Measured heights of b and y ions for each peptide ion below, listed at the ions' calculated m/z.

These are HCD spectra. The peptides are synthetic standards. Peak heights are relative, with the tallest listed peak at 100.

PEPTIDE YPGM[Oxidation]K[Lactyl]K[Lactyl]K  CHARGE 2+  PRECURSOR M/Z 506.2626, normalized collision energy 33
147.113 <18> "y1"
261.123 <5> "b2"
318.145 <2> "b3"
347.229 <5> "y2"
376.205 <3> "y5^2"
424.731 <100> "y6^2"
547.345 <6> "y3"
665.296 <2> "b5"
694.380 <3> "y4"
751.402 <30> "y5"
848.455 <20> "y6"

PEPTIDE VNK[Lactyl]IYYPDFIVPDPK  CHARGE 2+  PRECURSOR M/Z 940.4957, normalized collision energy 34
147.113 <25> "y1"
214.119 <14> "b2"
244.166 <94> "y2"
359.193 <4> "y3"
414.235 <100> "b3"
456.245 <54> "y4"
555.314 <19> "y5"
853.445 <5> "b6"
1027.546 <22> "y9"
1190.609 <22> "y10"
1353.672 <11> "y11"

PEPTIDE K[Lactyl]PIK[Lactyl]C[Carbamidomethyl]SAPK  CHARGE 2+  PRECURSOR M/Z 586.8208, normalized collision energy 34
147.113 <28> "y1"
244.166 <100> "y2"
298.176 <22> "b2"
306.192 <5> "b4^2"
315.203 <12> "y3"
402.235 <10> "y4"
411.260 <75> "b3"
611.376 <19> "b4"

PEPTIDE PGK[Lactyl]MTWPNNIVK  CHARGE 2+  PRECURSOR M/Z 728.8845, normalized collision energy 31
147.113 <40> "y1"
155.081 <20> "b2"
246.181 <38> "y2"
355.198 <100> "b3"
359.265 <34> "y3"
473.308 <13> "y4"
486.238 <16> "b4"
492.734 <3> "b8^2"
549.755 <8> "b9^2"
587.286 <12> "b5"
606.297 <2> "b10^2"
651.847 <5> "y10^2"
680.358 <4> "y11^2"
684.404 <86> "y6"
773.365 <11> "b6"
870.483 <29> "y7"
971.531 <35> "y8"
1098.504 <7> "b9"
1102.571 <15> "y9"
1211.588 <1> "b10"
1302.688 <6> "y10"
1310.656 <1> "b11"
1359.709 <7> "y11"

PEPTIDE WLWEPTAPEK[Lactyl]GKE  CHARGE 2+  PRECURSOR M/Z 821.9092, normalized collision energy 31
148.060 <3> "y1"
276.155 <7> "y2"
300.171 <99> "b2"
333.177 <13> "y3"
466.240 <3> "y8^2"
486.250 <26> "b3"
514.767 <25> "y9^2"
533.293 <22> "y4"
615.293 <23> "b4"
748.383 <2> "b12^2"
759.388 <79> "y6"
813.393 <17> "b6"
830.425 <12> "y7"
884.430 <2> "b7"
931.473 <9> "y8"
1028.526 <100> "y9"
1157.568 <14> "y10"
1310.642 <2> "b10"
1343.648 <12> "y11"